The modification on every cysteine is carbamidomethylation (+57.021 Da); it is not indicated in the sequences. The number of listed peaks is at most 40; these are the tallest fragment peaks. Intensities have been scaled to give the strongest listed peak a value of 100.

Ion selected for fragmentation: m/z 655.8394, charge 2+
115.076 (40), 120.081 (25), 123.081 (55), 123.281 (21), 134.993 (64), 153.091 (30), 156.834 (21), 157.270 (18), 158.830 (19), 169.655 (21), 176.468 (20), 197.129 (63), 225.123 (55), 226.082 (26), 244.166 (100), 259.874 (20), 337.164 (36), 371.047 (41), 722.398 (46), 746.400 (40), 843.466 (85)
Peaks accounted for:
m/z 244.166: y2 +PK
m/z 843.466: y8
m/z 225.123: b2 +(pyro)-QL
m/z 197.129: a2
m/z 120.081: imm. F
Proposed sequence: (pyro)-QLENPFGNIAPK
Probability: 90%
Share of listed intensity explained: 39%; Cleavages seen: 3 of 11; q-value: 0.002; From protein: Cwf18 pre-mRNA splicing factor (LOC100830291, I1GV19); Precursor neutral mass: 1309.664 Da

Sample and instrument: The sample comes from Brachypodium distachyon. Sample details: material: leaf; health: healthy; extract: co-immunoprecipitation eluate, in-gel trypsin digest. The sample was digested using trypsin. Note that the instrument was Q Exactive HF. Multiply charged fragments may be listed at their singly charged m/z, since the data were charge-deconvoluted.